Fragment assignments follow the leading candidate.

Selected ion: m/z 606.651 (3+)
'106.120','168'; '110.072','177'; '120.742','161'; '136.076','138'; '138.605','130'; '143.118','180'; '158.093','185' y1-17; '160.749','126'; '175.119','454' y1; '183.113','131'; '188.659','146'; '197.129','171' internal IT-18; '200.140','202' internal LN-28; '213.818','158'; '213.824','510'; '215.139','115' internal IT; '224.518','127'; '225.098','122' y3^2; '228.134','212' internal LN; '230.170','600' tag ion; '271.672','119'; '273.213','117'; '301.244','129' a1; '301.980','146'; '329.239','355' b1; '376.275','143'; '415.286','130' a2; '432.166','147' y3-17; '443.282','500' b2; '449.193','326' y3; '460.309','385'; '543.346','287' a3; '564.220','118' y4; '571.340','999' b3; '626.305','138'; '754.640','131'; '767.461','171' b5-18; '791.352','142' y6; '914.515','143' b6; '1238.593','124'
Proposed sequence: [TMT6plex]-VNQITELNLDNC[Carbamidomethyl]R
Assignment confidence: high, 99%
Intensity explained: 61%
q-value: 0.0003
Measured neutral mass: 1816.931 Da
Residues whose order the peaks leave open: I4-E6, N8-L9, N11-C12

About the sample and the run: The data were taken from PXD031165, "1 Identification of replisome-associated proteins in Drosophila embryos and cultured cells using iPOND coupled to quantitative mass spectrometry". Sample: Drosophila melanogaster. Sample details: material: whole embryos; time: 3-5 h after egg laying (post-MZT); extract: iPOND streptavidin pull-down of EdU-labelled nascent chromatin; multiplexed conditions: EdU pulse and thymidine chase replicates. The digest was prepared with trypsin. Fragment ions were generated by HCD.